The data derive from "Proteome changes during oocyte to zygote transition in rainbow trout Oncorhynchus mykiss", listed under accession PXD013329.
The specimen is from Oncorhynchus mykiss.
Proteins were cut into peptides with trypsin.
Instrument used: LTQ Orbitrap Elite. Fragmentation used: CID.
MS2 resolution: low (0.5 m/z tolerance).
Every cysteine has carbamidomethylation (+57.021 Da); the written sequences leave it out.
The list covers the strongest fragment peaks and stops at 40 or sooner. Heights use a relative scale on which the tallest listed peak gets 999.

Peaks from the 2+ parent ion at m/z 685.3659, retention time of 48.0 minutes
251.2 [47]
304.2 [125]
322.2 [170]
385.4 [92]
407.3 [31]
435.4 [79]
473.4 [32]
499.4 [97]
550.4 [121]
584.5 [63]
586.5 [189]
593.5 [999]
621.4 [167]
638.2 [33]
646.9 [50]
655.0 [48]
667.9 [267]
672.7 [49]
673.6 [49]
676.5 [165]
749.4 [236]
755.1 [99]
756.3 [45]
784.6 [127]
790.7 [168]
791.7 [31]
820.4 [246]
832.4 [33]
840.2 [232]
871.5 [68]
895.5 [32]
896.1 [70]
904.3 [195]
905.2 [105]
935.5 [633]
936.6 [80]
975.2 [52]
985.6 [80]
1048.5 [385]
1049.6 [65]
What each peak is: 304.2 b3-H2O | 322.2 b3 | 385.4 y3 | 407.3 a4 | 435.4 b4 | 499.4 y4 | 550.4 b5 | 584.5 y10-H2O²⁺ | 586.5 y5 | 593.5 y10²⁺ | 621.4 b6 | 676.5 parent-H2O²⁺ | 749.4 y6 | 784.6 b7 | 820.4 y7 | 871.5 b8 | 935.5 y8 | 936.6 y8 isotope | 985.6 b9 | 1048.5 y9 | 1049.6 y9 isotope
Best hit: AIHLDAYSNPLR
Certainty: very strong, 99%
Lower-ranked matches: none in contention
Modifications: none | Mass error: +1.6 ppm | Matched intensity: 72% | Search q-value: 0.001 | Observed mass: 1368.717 Da | Termini: one end was not made by the enzyme | Residues the ladder does not order: A1-I2, P10-R12